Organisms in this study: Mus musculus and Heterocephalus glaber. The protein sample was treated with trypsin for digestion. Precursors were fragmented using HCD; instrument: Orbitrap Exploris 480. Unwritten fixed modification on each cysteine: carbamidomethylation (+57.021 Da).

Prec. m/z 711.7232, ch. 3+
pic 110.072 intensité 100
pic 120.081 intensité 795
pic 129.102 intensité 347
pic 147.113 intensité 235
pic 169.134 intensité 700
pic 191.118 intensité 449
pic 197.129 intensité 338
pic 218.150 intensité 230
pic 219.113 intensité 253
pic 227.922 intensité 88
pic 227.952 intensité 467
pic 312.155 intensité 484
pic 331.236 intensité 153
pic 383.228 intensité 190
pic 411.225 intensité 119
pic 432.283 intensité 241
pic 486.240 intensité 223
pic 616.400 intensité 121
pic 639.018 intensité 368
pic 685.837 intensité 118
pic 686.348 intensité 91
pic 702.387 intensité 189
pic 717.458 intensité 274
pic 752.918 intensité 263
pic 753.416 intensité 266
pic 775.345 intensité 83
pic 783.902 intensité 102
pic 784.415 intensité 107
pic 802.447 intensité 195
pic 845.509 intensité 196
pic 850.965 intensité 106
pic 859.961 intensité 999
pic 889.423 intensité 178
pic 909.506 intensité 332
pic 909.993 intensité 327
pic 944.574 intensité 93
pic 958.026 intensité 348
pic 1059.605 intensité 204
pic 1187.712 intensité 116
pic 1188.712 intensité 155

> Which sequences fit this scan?
1) FAPVDVTSEKDVQTALTLAK	very strong, 99%

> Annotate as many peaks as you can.
- 120.081: Imm-F
- 129.102: y(1)-H2O
- 147.113: y(1)
- 169.134: internal PV-CO
- 191.118: a(2)
- 197.129: internal PV
- 218.150: y(2)
- 219.113: b(2)
- 312.155: internal PVD
- 331.236: y(3)
- 411.225: internal PVDV
- 432.283: y(4)
- 616.400: y(6)
- 639.018: y(18)^3
- 702.387: y(13)^2
- 717.458: y(7)
- 752.918: y(14)^2
- 753.416: y(14)^2 iso1
- 802.447: y(15)^2
- 845.509: y(8)
- 850.965: y(16)-H2O^2
- 859.961: y(16)^2
- 909.506: y(17)^2
- 944.574: y(9)
- 958.026: y(18)^2
- 1059.605: y(10)
- 1187.712: y(11)
- 1188.712: y(11) iso1